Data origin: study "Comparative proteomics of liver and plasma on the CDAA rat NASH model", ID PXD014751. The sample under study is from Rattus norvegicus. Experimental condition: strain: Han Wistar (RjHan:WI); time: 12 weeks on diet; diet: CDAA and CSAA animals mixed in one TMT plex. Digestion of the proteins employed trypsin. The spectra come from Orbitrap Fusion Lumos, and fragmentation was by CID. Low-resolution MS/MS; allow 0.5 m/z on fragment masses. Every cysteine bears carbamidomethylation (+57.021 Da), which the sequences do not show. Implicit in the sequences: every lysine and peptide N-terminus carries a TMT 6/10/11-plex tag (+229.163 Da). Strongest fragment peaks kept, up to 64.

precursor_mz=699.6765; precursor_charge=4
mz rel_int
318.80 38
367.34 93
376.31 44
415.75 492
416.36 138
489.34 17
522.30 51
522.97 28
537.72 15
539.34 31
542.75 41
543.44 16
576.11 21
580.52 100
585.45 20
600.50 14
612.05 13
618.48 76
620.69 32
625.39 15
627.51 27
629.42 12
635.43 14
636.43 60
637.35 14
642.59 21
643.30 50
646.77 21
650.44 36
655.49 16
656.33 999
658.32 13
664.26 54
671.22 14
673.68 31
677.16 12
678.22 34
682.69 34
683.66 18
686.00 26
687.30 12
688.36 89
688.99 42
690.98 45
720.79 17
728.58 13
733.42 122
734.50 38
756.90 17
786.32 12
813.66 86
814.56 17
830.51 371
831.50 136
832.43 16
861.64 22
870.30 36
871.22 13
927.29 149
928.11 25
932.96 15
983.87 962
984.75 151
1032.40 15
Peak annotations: y(1) (376.31) | y(2) (539.34) | y(3) (636.43) | y(3)++ (318.80) | y(4) (733.42) | y(4)++ (367.34) | y(5) (830.51) | y(5)++ (415.75) | y(9)++ (642.59) | b(7)++ (627.51) | b(11)++ (813.66) | b(12)++ (870.30) | b(13)++ (927.29) | b(14)++ (983.87) | y(3) isotope (637.35) | y(4) isotope (734.50) | y(5) isotope (831.50)
Sequences that fit:
#1 DLDIKPITTGIINLPPPYK	99%
Monoisotopic mass: 2794.6817 Da
Intensity explained: 52%
Neutral mass: 2794.677 Da